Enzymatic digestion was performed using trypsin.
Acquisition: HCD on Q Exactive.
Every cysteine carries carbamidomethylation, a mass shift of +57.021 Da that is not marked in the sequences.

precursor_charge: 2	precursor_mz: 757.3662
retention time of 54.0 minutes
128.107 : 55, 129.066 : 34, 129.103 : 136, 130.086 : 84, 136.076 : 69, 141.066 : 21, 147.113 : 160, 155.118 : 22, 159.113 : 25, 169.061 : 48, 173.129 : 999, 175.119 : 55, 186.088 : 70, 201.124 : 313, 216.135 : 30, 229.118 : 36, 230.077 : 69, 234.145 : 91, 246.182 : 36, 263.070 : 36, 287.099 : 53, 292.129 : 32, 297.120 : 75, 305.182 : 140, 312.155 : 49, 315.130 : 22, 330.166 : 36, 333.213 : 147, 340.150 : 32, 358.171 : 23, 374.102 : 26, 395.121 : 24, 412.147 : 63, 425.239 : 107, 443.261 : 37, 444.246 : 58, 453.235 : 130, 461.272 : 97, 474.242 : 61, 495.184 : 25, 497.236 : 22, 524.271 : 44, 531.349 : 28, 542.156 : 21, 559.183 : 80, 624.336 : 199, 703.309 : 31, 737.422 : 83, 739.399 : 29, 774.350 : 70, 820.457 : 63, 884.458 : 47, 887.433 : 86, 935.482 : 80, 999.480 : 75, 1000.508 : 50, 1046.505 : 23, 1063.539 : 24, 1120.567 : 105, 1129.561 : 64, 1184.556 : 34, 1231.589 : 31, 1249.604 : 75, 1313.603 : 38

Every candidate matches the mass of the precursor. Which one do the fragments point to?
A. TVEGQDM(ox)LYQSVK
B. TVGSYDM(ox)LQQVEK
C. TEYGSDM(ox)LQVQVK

Best fit: A

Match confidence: 99%
Fragment assignments:
a2	173.129
b2	201.124
y5	624.336
y1	147.113
y3	333.213
y1-H2O	129.103
y10-CH4SO	1120.567
y4	461.272
y1-NH3	130.086
y6	737.422
y8-CH4SO	935.482
int(EGQ-H2O)	297.120
y11-CH4SO	1249.604
y8	999.480
int(GQ)	186.088
Y immonium	136.076
y7-CH4SO	820.457
y4-NH3	444.246
b3-H2O	312.155
y7	884.458
y11	1313.603
y4-H2O	443.261
int(DM(ox))	263.070
int(VE)	229.118
y2	246.182
b3	330.166
y10	1184.556
int(YQ)	292.129
y9-CH4SO	1063.539
b5-H2O	497.236
int(EGQ)	315.130
Likely co-fragmented peptide: NDGVEIIANDQGNR (2+, m/z 757.86): y1 175.119, b2 230.077, b3 287.099, y4 474.242, y6 703.309, y7 774.350, y8 887.433, y10 1129.561